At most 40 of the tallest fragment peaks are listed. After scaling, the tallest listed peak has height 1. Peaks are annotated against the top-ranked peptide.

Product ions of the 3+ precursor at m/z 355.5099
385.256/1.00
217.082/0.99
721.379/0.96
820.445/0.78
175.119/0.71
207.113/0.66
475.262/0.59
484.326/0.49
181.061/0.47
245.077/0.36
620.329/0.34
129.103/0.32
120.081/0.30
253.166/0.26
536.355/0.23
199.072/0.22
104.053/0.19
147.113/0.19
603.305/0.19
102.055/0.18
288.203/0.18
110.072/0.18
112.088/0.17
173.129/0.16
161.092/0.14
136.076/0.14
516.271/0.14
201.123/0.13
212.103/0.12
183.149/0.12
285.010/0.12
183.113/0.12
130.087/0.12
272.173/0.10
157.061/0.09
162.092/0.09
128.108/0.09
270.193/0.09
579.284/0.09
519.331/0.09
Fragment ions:
175.119,y1
620.329,y5
721.379,y6
820.445,y7
245.077,b2
516.271,y4-NH3
603.305,y5-NH3
217.082,a2
102.055,imm(E)
104.053,imm(M)
112.088,imm(R-NH3)
Putative IDs: {"DEVTSAMRR": "99%"}
PTMs: none
Chemical formula: C41H73N15O16S
Theoretical neutral mass: 1063.5080 Da
Precursor mass error: -0.2 ppm
Backbone bonds with an ion: 4 of 8
Protein match: DNA polymerase I (polA, O34996)
Organism: Bacillus subtilis
Residues the ladder does not order: D1-E2, S5-R8

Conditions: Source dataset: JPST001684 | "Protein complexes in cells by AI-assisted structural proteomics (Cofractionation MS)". Taxon: Bacillus subtilis subsp. subtilis str. 168. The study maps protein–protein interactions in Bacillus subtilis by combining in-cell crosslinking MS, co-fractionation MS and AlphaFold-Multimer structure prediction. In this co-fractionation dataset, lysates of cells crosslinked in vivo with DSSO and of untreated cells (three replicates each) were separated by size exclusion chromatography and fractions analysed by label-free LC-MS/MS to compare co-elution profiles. The digestion used trypsin. Source instrument: Q Exactive.